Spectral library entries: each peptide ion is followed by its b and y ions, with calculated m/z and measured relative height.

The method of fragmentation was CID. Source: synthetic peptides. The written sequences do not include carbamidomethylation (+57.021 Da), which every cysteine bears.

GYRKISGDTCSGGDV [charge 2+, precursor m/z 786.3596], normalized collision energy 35
377.193 6 b3
434.188 5 y5
489.754 3 b9++
505.288 9 b4
594.219 1 y6
598.267 6 y12++
613.285 4 b11++
618.372 21 b5
641.796 7 b12++
670.307 8 b13++
676.317 9 y13++
695.266 13 y7
705.404 8 b6
727.820 100 b14++
757.849 4 y14++
762.426 6 b7
867.315 2 y9
877.453 36 b8
954.347 10 y10
978.500 5 b9
1067.431 2 y11
1138.531 3 b10
1195.526 5 y12

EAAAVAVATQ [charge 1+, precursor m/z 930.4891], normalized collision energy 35
343.161 1 b4
442.230 4 b5
489.267 5 y5
513.267 16 b6
588.335 4 y6
612.335 31 b7
659.372 2 y7
683.372 31 b8
730.409 2 y8
784.420 100 b9

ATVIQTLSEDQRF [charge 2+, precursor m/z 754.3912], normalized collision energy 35
272.160 3 b3
322.187 10 y2
385.245 10 b4
450.246 29 y3
513.303 8 b5
562.273 3 y9++
565.273 30 y4
614.351 10 b6
618.815 16 y10++
668.349 6 y11++
671.852 87 b12++
694.315 32 y5
718.873 2 y12++
727.435 24 b7
781.348 100 y6
814.467 8 b8
894.432 31 y7
943.509 8 b9
995.479 50 y8
1058.536 11 b10
1123.538 33 y9
1186.595 10 b11
1236.622 9 y10

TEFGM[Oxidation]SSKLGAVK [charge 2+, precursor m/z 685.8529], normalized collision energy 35
231.098 6 b2
246.181 3 y2
317.218 2 y3
351.729 1 y7++
374.240 9 y4
378.166 3 b3
435.187 2 b4
442.695 1 b8++
468.763 7 y9++
487.324 11 y5
497.273 12 y10++
499.237 2 b9++
563.266 4 b11++
570.808 100 y11++
582.223 3 b5
612.800 8 b12++
615.419 7 y6
635.329 12 y12++
669.255 7 b6
702.451 9 y7
756.287 1 b7
789.483 22 y8
884.382 3 b8
936.518 6 y9
993.540 19 y10
997.466 6 b9
1054.487 2 b10
1125.525 8 b11
1140.608 16 y11
1224.593 13 b12

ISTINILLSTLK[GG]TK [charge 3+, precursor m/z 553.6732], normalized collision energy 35
201.123 6 b2
248.160 5 y2
302.171 1 b3
352.719 3 y5++
396.235 9 y6++
452.777 9 y7++
490.298 21 y3
509.319 4 y8++
565.861 1 y9++
603.382 15 y4
622.882 10 y10++
642.382 8 b6
679.424 7 y11++
704.430 9 y5
706.430 1 b12++
729.948 100 y12++
755.466 15 b7
756.953 6 b13++
773.464 63 y13++
791.462 20 y6
868.550 4 b8
904.546 10 y7
1017.630 2 y8

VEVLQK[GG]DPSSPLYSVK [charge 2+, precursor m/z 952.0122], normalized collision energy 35
328.187 7 b3
333.213 9 y3
440.742 2 y8++
441.271 4 b4
496.277 7 y4
546.782 1 y10++
569.329 9 b5
599.309 8 b10++
609.361 1 y5
667.851 3 y11++
706.413 29 y6
731.880 13 y12++
788.422 33 y13++
793.445 13 y7
811.467 31 b6
829.425 4 b14++
837.957 17 y14++
878.959 3 b15++
880.477 6 y8
902.478 4 y15++
926.494 57 b7
977.530 100 y9
1023.547 1 b8
1092.557 59 y10
1110.579 6 b9
1197.611 14 b10
1334.695 29 y11
1407.748 3 b12
1462.754 7 y12
1570.811 8 b13
1575.838 2 y13
1657.843 1 b14
1756.912 3 b15

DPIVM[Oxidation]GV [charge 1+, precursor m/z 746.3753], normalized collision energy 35
322.143 30 y3
326.171 25 b3
421.212 35 y4
425.239 46 b4
534.296 5 y5
572.275 100 b5
629.296 32 b6
631.348 9 y6